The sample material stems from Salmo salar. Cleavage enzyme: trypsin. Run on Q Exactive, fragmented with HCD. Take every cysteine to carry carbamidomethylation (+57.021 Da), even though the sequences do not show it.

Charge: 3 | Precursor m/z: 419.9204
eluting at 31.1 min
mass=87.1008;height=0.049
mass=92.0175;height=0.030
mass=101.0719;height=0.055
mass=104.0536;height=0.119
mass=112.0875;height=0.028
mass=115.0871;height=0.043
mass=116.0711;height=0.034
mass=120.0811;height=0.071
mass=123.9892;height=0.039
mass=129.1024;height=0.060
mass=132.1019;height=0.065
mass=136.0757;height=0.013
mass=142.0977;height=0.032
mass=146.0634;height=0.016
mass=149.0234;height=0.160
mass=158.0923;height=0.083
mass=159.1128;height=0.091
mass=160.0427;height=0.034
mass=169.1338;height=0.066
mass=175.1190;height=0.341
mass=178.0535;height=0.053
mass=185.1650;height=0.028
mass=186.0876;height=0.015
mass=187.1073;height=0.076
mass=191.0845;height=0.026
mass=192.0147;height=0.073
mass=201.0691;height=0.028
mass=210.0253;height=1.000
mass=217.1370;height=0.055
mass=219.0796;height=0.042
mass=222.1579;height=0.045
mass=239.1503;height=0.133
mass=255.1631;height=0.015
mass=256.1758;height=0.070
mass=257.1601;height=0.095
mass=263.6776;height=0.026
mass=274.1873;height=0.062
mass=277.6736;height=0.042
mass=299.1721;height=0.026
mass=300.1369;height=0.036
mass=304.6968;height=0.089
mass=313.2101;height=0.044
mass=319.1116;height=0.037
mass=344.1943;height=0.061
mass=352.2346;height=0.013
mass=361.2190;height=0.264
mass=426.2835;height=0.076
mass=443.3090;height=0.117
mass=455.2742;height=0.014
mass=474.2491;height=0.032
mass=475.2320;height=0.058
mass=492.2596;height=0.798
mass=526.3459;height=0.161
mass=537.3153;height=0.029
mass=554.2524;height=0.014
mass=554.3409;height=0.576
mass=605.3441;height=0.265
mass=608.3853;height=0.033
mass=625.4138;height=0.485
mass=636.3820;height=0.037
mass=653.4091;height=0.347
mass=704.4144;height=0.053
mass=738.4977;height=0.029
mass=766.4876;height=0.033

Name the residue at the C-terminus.
R, arginine.

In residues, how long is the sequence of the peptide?
It has 11 residues.

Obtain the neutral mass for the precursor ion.
1256.739 Da, obtained as 3 × (m/z − 1.00728).

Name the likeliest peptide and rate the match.
VRIGQVIMSVR 0.99

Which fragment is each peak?
  492.26 y4
  554.34 b5
  625.41 a6
  653.41 b6
  175.12 y1
  605.34 y5
  361.22 y3
  526.35 a5
  239.15 b2-NH3
  104.05 M immonium
  257.16 y2-NH3
  159.11 int(SV-CO)
  158.09 y1-NH3
  187.11 int(SV)
  426.28 b4
  120.08 b2-NH3^2+
  256.18 b2
  274.19 y2
  344.19 y3-NH3
  475.23 y4-NH3
  101.07 Q immonium
  704.41 y6
  219.08 int(MS)
  277.67 b5^2+
  636.38 b6-NH3
  766.49 b7
  474.25 y4-H2O
  738.50 a7
  537.32 b5-NH3
  201.07 int(MS-H2O)
  112.09 R-NH3 immonium
  299.17 int(IGQ)
  191.08 int(MS-CO)
  186.09 int(GQ)
  455.27 int(RIGQ)
  352.23 b3-NH3

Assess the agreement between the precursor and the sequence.
Using the theoretical m/z of 419.9202, one obtains an error of +0.5 ppm.